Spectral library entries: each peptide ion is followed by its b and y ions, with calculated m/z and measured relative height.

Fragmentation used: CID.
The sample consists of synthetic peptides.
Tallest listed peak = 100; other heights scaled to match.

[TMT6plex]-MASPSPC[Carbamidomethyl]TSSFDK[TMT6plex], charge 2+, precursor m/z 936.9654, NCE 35
-----
361.211=23 [b1]
376.276=58 [y1]
432.248=34 [b2]
491.303=22 [y2]
519.280=65 [b3]
585.787=12 [y8^2+]
616.333=2 [b4]
638.371=12 [y3]
677.829=6 [y10^2+]
703.365=39 [b5]
721.345=3 [y11^2+]
725.403=19 [y4]
756.864=2 [y12^2+]
812.435=15 [y5]
913.483=15 [y6]
960.448=9 [b7]
1061.496=8 [b8]
1073.513=5 [y7]
1148.528=8 [b9]
1170.566=76 [y8]
1235.560=8 [b10]
1257.598=12 [y9]
1354.651=100 [y10]
1382.628=6 [b11]
1441.683=32 [y11]
1497.655=70 [b12]
1512.720=22 [y12]
-----

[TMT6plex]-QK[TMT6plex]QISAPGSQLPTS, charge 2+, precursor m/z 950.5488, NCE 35
-----
304.150=5 [y3]
417.234=3 [y4]
606.379=1 [b7^2+]
634.890=2 [b8^2+]
678.406=6 [b9^2+]
715.487=2 [b2]
742.435=82 [b10^2+]
786.399=38 [y8]
798.977=100 [b11^2+]
843.545=8 [b3]
847.504=6 [b12^2+]
857.436=5 [y9]
898.028=36 [b13^2+]
956.629=5 [b4]
1043.661=9 [b5]
1114.698=52 [b6]
1268.773=2 [b8]
1355.805=4 [b9]
1483.863=6 [b10]
1542.869=1 [y13]
1596.947=17 [b11]
-----

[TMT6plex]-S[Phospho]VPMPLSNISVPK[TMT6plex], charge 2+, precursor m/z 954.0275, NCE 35
-----
376.276=12 [y1]
397.169=9 [b1]
473.328=100 [y2]
496.237=4 [b2]
572.397=6 [y3]
592.366=1 [y9^2+]
593.290=1 [b3]
657.886=1 [y10^2+]
659.429=16 [y4]
706.413=4 [y11^2+]
724.330=23 [b4]
755.947=2 [y12^2+]
772.513=6 [y5]
821.383=4 [b5]
886.556=7 [y6]
934.467=10 [b6]
973.588=11 [y7]
1021.499=1 [b7]
1086.672=1 [y8]
1135.542=4 [b8]
1183.725=28 [y9]
1248.626=10 [b9]
1335.658=2 [b10]
1411.818=59 [y11]
1434.727=11 [b11]
1510.886=8 [y12]
1531.779=1 [b12]
-----